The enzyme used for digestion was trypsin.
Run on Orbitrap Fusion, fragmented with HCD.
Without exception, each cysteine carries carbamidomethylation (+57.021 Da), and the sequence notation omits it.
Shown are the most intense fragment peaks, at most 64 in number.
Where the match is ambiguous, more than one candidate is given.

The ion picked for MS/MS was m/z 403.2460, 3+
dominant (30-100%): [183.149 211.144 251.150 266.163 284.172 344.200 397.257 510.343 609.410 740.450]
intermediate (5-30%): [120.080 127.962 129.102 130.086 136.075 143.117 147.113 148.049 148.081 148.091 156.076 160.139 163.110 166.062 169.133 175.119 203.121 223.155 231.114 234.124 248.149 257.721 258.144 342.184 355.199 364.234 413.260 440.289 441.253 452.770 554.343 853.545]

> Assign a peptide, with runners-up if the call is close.
SGLPLMVIIHK
Chance of being right: 99%

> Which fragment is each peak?
129.102 is y1-H2O; 130.086 is y1-NH3; 147.113 is y1; 258.144 is b3; 266.163 is y2-H2O; 284.172 is y2; 342.184 is internal PLM; 344.200 is internal LMV; 355.199 is b4; 364.234 is internal IIH; 397.257 is y3; 441.253 is internal PLMV; 510.343 is y4; 609.410 is y5; 740.450 is y6; 853.545 is y7

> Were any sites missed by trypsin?
None present.